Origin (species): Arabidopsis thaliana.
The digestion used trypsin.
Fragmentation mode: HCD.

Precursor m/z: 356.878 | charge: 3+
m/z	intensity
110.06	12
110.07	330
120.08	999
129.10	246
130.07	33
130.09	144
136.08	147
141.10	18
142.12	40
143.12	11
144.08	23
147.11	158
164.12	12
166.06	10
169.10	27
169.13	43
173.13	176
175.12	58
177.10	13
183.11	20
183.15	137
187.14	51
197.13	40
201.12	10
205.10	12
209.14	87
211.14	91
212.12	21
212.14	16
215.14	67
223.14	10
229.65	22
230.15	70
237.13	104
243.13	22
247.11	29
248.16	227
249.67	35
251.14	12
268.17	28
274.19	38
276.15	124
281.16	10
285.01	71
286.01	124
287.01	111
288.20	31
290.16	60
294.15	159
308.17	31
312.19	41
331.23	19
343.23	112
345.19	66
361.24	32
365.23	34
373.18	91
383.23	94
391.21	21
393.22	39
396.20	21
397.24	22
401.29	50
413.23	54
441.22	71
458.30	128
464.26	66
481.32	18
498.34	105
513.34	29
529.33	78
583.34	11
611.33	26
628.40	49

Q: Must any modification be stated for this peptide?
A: No, nothing to report.

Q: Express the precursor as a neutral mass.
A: Take the m/z, subtract 1.00728, multiply what remains by 3, and you get 1067.612 Da.

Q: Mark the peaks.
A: 120.08 = immonium F | 110.07 = immonium H | 129.10 = y1-H2O+ | 248.16 = y2+ | 294.15 = int GVH | 147.11 = y1+ | 130.09 = y1-NH3+ | 183.15 = int PI-CO | 458.30 = y4+ | 343.23 = y3-H2O+ | 237.13 = int VH | 383.23 = y7++ | 211.14 = int PI | 209.14 = int VH-CO | 529.33 = y5+ | 441.22 = b4+ | 230.15 = y2-H2O+ | 215.14 = int IT | 413.23 = a4+ | 187.14 = int IT-CO | 628.40 = y6+ | 312.19 = int PIT | 197.13 = int IT-H2O | 393.22 = int GVHV | 361.24 = y3+ | 308.17 = int HVA | 268.17 = int VAP | 169.10 = int AP | 611.33 = b6+ | 229.65 = y4++ | 141.10 = int AP-CO | 177.10 = a2+ | 205.10 = b2+ | 583.34 = a6+

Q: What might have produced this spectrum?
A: FGVHVAPITK
Estimated probability: 0.99

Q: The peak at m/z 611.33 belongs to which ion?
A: m/z 611.33 is b6+: the first 6 residues (FGVHVA), charge 1+.

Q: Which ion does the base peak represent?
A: You are looking at immonium F at m/z 120.08, which corresponds to the immonium ion of phenylalanine.

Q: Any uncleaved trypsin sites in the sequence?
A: No site was missed.